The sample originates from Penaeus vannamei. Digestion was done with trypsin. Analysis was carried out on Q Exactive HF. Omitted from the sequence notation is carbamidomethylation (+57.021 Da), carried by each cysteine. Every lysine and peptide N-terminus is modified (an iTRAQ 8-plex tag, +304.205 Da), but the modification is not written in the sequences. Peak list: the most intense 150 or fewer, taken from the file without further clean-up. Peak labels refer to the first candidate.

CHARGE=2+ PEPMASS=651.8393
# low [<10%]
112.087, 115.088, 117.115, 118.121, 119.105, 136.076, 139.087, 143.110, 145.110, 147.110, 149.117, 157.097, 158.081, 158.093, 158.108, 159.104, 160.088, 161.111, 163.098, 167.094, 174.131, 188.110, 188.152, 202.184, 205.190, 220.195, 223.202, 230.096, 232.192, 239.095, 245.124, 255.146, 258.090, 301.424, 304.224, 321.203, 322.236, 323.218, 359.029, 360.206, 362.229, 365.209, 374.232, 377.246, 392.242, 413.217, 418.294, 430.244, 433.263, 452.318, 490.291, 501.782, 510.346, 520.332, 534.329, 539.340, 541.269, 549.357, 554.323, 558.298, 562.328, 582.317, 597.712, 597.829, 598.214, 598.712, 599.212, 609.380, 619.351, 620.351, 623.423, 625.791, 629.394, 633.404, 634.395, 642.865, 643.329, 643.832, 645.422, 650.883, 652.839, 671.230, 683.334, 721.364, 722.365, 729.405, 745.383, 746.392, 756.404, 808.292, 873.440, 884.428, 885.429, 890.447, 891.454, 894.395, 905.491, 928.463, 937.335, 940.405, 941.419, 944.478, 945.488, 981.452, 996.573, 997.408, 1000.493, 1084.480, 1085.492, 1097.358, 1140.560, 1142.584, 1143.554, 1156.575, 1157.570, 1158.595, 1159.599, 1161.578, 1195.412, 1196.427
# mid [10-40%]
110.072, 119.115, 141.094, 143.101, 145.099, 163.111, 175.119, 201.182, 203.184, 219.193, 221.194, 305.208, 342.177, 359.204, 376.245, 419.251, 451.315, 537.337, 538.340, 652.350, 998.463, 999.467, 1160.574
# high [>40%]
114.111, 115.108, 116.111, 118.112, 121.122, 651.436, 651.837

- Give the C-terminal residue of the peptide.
  Arginine, symbol R.

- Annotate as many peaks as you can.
  112.087 = immonium R-17; 114.111 = reporter ion; 115.108 = reporter ion; 116.111 = reporter ion; 117.115 = reporter ion; 118.112 = reporter ion; 118.121 = reporter ion; 119.105 = reporter ion; 119.115 = reporter ion; 121.122 = reporter ion; 136.076 = immonium Y; 158.093 = y1-17; 175.119 = y1; 245.124 = y2-17; 342.177 = y3-17; 359.204 = y3; 360.206 = y3+i; 413.217 = y4-17; 419.251 = b1; 430.244 = y4; 541.269 = y5-17; 554.323 = a2; 558.298 = y5; 582.317 = b2; 643.329 = precursor-17^2; 643.832 = precursor-17^2+i; 721.364 = y6; 722.365 = y6+i; 745.383 = b3; 746.392 = b3+i; 873.440 = b4; 884.428 = y7; 885.429 = y7+i; 944.478 = b5; 945.488 = b5+i

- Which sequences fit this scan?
  NYYQAPSR 0.99